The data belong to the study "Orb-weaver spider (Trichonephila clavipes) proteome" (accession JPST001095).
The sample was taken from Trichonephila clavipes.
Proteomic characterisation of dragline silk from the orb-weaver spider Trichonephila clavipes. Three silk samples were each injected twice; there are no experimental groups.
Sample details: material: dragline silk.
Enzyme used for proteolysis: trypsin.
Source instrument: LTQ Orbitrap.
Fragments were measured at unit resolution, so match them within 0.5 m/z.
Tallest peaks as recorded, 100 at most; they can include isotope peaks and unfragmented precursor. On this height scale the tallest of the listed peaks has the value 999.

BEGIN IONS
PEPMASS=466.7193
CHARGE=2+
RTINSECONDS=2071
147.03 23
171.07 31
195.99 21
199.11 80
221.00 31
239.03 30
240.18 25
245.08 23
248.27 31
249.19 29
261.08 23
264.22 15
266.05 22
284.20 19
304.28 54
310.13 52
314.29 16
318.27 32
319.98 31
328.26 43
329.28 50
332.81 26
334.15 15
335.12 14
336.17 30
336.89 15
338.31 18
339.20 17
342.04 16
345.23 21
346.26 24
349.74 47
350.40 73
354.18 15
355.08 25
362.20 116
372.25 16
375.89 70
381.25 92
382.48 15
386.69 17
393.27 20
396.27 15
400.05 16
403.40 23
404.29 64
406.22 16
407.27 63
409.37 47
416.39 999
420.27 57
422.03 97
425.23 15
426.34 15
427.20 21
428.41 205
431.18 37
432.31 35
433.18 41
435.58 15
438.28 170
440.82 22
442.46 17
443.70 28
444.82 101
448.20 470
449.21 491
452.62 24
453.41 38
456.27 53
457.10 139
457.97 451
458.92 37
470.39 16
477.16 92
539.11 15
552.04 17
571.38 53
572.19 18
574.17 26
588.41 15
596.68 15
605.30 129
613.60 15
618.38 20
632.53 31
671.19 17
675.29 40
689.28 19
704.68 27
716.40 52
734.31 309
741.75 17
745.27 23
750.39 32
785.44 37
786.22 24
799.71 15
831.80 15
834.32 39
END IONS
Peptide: TPEQDNTK (high, 99%)
Explained intensity: 43%; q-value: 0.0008; Protein: Uncharacterized protein (TNCV_844411, A0A8X7BLG6); Protein positions: 1137-1144; Protein's organism: Trichonephila clavipes; Measured neutral mass: 931.424 Da
Annotation: 147.03 [y1], 248.27 [y2], 362.20 [y3], 477.16 [y4], 605.30 [y5], 734.31 [y6], 416.39 [y7++], 199.11 [b2], 328.26 [b3], 456.27 [b4], 571.38 [b5], 716.40 [y6-H2O], 310.13 [b3-H2O], 438.28 [b4-H2O], 171.07 [a2], 457.97 [parent-H2O++], 572.19 [b5 isotope]